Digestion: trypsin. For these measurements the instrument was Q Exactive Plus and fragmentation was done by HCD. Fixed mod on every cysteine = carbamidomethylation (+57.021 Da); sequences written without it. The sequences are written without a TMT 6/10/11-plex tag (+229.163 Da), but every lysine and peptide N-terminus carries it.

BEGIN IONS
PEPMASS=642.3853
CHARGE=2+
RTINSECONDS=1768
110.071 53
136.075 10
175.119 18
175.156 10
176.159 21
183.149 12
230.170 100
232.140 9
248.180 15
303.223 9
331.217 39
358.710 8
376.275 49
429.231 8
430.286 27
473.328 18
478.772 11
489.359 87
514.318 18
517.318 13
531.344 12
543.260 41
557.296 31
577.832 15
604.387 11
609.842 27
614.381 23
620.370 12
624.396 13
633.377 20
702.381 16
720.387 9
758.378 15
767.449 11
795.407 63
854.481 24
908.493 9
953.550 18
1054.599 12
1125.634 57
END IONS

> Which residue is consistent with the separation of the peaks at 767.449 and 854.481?
The residue mass of serine (S) is 87.032, which matches the gap of 87.032.

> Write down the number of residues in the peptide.
7 residues.

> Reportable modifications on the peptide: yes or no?
No, nothing to report.

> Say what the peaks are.
136.075 = immonium Y; 230.170 = cleaved tag; 303.223 = a1; 331.217 = b1; 376.275 = y1; 430.286 = b2; 489.359 = y2; 517.318 = b3; 604.387 = y3; 633.377 = p-H2O^2; 767.449 = y4; 795.407 = b5; 854.481 = y5; 908.493 = b6; 953.550 = y6

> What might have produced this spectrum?
TVSYDLK
Assignment confidence: 99%
Runners-up: n/a